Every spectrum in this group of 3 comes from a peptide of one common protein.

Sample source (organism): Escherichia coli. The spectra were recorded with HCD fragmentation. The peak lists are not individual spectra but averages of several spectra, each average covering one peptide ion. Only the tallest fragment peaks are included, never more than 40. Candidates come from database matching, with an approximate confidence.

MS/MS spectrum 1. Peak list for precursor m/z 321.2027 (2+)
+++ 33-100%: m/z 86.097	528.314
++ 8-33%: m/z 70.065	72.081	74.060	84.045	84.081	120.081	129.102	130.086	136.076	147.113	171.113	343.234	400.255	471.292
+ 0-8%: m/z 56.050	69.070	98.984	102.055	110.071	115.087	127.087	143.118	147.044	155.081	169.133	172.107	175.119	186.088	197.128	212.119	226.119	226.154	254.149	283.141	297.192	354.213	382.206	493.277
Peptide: IGAGPVK
How sure: very high, 99%
Annotation: {"y1": 147.113, "y3": 343.234, "y4": 400.255, "y5": 471.292, "y6": 528.314, "b2": 171.113, "y1-H2O": 129.102, "y1-NH3": 130.086, "a2": 143.118, "int. GP-CO": 127.087, "int. GP": 155.081, "int. PV-CO": 169.133, "int. GAG": 186.088, "int. PV": 197.128, "int. AGP": 226.119, "int. GPV": 254.149, "int. GAGP": 283.141, "imm(P)": 70.065, "imm(V)": 72.081, "imm(K-NH3)": 84.081, "imm(L/I)": 86.097}

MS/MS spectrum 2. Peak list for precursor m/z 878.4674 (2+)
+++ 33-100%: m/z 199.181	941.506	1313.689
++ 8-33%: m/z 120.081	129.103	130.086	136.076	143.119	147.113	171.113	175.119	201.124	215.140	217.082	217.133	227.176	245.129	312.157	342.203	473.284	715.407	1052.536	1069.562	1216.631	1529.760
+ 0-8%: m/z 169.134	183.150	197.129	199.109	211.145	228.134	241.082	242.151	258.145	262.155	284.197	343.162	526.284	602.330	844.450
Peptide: IIDTPFQPELENAIR
How sure: very high, 99%
Annotation: {"y1": 175.119, "y4": 473.284, "y5": 602.330, "y6": 715.407, "y7": 844.450, "y8": 941.506, "y9": 1069.562, "y10": 1216.631, "y11": 1313.689, "y13": 1529.760, "b2": 227.176, "b3": 342.203, "y9-NH3": 1052.536, "y9-H2O++": 526.284, "a2": 199.181, "int. TP-CO": 171.113, "int. TP": 199.109, "int. DT": 217.082, "int. PF-CO": 217.133, "int. PF": 245.129, "imm(F)": 120.081}

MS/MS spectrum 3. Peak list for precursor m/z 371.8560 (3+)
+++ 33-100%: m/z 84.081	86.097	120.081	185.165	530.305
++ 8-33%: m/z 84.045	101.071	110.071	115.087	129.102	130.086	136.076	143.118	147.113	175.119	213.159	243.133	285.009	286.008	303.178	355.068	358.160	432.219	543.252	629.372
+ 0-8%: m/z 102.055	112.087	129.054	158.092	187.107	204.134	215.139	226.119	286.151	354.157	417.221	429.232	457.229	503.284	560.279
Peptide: IEDVPQEQR
How sure: very high, 99%
Annotation: {"y1": 175.119, "y2": 303.178, "y3": 432.219, "y4": 560.279, "b2": 243.133, "b3": 358.160, "b4": 457.229, "y1-NH3": 158.092, "y2-NH3": 286.151, "y4-NH3": 543.252, "a2": 215.139, "a4": 429.232, "imm(E-H2O)": 84.045, "imm(L/I)": 86.097, "imm(Q)": 101.071, "imm(E)": 102.055, "imm(R-NH3)": 112.087}

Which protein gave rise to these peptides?
Phosphoenolpyruvate synthase (ppsA, P23538).

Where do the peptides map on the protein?
IIDTPFQPELENAIR (95-109), IEDVPQEQR (281-289), IGAGPVK (369-375).

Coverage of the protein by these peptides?
The covered part amounts to 31 of 792 residues (4%).